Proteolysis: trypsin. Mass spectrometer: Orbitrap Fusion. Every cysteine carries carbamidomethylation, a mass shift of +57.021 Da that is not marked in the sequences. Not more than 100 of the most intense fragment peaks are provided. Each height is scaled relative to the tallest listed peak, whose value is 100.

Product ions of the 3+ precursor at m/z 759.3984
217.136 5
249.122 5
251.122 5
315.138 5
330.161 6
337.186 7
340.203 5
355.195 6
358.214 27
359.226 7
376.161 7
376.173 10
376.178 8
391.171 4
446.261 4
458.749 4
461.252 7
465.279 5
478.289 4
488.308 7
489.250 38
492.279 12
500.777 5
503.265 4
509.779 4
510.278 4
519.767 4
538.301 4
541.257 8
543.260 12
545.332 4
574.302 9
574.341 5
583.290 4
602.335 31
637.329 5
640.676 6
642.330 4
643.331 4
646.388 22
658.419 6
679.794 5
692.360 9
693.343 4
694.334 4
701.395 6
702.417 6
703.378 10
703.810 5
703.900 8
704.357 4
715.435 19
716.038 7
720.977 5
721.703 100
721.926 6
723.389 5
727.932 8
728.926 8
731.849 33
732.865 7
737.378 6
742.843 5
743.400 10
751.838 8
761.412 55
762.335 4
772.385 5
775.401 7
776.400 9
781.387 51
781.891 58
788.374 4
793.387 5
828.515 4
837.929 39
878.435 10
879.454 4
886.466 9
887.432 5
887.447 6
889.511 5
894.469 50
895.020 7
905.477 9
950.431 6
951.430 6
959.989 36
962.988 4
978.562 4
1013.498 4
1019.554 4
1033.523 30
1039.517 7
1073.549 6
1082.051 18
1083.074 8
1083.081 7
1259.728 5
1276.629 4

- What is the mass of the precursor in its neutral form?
  Result 2275.173 Da; calc: (m/z − 1.00728) × 3.

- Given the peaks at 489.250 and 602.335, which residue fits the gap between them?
  Gap of 113.085 observed, consistent with residue mass 113.084 for leucine or isoleucine (L/I).

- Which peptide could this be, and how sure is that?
  IPFMLIVGEEEEKN(deam)GTISIR
Chance of being right: 0.99

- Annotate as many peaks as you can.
  y19³⁺ 721.703
y14²⁺+i 781.891
y7 761.412
y14²⁺ 781.387
y16²⁺ 894.469
y15²⁺ 837.929
b4 489.250
y17²⁺ 959.989
y13²⁺ 731.849
b5 602.335
y18²⁺ 1033.523
b3 358.214
y6 646.388
y19²⁺ 1082.051
y7-H2O 743.400
y10²⁺ 574.302
b3-H2O 340.203
a5 574.341
y14-H2O²⁺ 772.385
y8 889.511
y9-H2O²⁺ 500.777
y12-H2O²⁺ 694.334
y11 1276.629
y9²⁺+i 510.278
y9²⁺ 509.779